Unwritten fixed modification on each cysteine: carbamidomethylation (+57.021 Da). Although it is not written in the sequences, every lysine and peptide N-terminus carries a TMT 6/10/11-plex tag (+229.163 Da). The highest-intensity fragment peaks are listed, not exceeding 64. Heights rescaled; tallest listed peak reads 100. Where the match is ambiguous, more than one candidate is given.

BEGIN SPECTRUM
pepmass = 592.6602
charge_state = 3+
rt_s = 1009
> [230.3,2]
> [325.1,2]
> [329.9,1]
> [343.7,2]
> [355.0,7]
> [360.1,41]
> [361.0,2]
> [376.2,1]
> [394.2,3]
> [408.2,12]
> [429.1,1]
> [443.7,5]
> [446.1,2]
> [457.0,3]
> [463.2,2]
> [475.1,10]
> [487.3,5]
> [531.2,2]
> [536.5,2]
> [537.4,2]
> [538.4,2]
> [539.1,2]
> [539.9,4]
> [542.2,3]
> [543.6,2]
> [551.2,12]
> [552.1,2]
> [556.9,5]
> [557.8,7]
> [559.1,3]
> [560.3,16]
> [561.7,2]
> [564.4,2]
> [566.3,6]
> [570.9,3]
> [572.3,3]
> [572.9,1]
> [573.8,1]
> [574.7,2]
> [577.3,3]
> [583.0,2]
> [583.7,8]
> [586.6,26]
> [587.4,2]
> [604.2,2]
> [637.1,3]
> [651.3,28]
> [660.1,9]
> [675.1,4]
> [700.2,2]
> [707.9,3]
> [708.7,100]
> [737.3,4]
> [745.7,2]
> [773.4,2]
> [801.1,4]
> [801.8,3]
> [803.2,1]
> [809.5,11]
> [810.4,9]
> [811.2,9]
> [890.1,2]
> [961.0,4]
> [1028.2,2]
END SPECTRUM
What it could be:
- KVEASQAEN[Deamidated]GQR (98%)
Chemical formula: C68[13C]8H128N20[15N]2O26; Monoisotopic mass: 1774.9579 Da; Error: +0.5 ppm; Share of listed intensity explained: 54%; Backbone bonds with an ion: 9 of 11; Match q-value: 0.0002; Neutral mass: 1774.959 Da; Residues the ladder does not order: K1-V2, Q11-R12
Peak identities:
mz,ion
343.7,b(2)²⁺
360.1,y(3)
361.0,y(3) 13C
408.2,b(3)²⁺
443.7,b(4)²⁺
457.0,y(4)-H2O
475.1,y(4)
487.3,b(5)²⁺
551.2,b(6)²⁺
604.2,y(5)
651.3,b(8)²⁺
675.1,y(6)
708.7,b(9)²⁺
737.3,b(10)²⁺

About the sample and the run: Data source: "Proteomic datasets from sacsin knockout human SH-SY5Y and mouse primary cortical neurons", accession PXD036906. organism=Mus musculus. Protein cleavage by trypsin. Peptide fragmentation: CID. Expect fragment mass errors of up to 0.5 m/z.